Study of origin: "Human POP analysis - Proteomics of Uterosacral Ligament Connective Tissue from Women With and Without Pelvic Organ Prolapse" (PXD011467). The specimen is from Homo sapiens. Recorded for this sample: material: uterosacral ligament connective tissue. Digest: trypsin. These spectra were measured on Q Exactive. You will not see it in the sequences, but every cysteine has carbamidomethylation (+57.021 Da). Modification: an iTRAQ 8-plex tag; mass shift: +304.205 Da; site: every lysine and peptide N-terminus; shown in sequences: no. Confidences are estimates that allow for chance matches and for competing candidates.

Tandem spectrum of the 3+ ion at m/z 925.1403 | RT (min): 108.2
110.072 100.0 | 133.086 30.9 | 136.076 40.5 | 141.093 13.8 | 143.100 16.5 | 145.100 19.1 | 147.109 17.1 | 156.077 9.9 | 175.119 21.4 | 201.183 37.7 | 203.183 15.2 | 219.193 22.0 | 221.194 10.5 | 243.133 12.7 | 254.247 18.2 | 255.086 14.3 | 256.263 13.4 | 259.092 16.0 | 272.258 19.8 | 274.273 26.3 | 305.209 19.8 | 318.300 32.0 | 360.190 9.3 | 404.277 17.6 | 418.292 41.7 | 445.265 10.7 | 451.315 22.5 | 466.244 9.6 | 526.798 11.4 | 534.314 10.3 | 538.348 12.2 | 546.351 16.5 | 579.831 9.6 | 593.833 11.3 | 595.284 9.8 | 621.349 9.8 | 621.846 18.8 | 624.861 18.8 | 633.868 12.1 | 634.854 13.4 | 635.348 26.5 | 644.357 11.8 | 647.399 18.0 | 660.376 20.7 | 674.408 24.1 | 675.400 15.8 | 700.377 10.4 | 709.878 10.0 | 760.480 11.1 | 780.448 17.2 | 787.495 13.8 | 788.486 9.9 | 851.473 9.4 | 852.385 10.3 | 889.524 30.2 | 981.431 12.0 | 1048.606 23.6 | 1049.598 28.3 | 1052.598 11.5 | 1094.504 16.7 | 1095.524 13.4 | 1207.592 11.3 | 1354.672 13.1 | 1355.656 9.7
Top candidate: LQQLFNHTM[Oxidation]FVLEQEEYQR
How sure: 0.90
Modifications: oxidation on M9
Formula: C117[13C]7H189N32[15N]O37S
Monoisotopic mass: 2772.3848 Da
Precursor mass error: +5.1 ppm
Share of listed intensity explained: 32%
Backbone bonds with an ion: 11 of 18
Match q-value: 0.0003
Protein: Myosin-14 (MYH14, Q7Z406)
Position in protein: 502-520
Protein's organism: Homo sapiens
Neutral mass: 2772.399 Da
Residues whose order the peaks leave open: F5-N6, H7-V11, Q14-E15, Y17-Q18
Matched peaks:
110.072 100.0 imm. H | 133.086 30.9 n/a | 136.076 40.5 imm. Y | 141.093 13.8 n/a | 143.100 16.5 n/a | 145.100 19.1 n/a | 147.109 17.1 n/a | 156.077 9.9 n/a | 175.119 21.4 y(1) | 201.183 37.7 n/a | 203.183 15.2 n/a | 219.193 22.0 n/a | 221.194 10.5 n/a | 243.133 12.7 n/a | 254.247 18.2 n/a | 255.086 14.3 n/a | 256.263 13.4 n/a | 259.092 16.0 n/a | 272.258 19.8 n/a | 274.273 26.3 n/a | 305.209 19.8 n/a | 318.300 32.0 n/a | 360.190 9.3 n/a | 404.277 17.6 n/a | 418.292 41.7 b(1) | 445.265 10.7 n/a | 451.315 22.5 n/a | 466.244 9.6 y(3) | 526.798 11.4 n/a | 534.314 10.3 n/a | 538.348 12.2 n/a | 546.351 16.5 b(2) | 579.831 9.6 n/a | 593.833 11.3 n/a | 595.284 9.8 y(4) | 621.349 9.8 n/a | 621.846 18.8 n/a | 624.861 18.8 n/a | 633.868 12.1 n/a | 634.854 13.4 b(8)-H2O²⁺ | 635.348 26.5 b(8)-NH3²⁺ | 644.357 11.8 n/a | 647.399 18.0 n/a | 660.376 20.7 n/a | 674.408 24.1 b(3) | 675.400 15.8 n/a | 700.377 10.4 n/a | 709.878 10.0 n/a | 760.480 11.1 n/a | 780.448 17.2 n/a | 787.495 13.8 b(4) | 788.486 9.9 n/a | 851.473 9.4 n/a | 852.385 10.3 y(6) | 889.524 30.2 n/a | 981.431 12.0 y(7) | 1048.606 23.6 b(6) | 1049.598 28.3 n/a | 1052.598 11.5 n/a | 1094.504 16.7 y(8) | 1095.524 13.4 n/a | 1207.592 11.3 n/a | 1354.672 13.1 n/a | 1355.656 9.7 n/a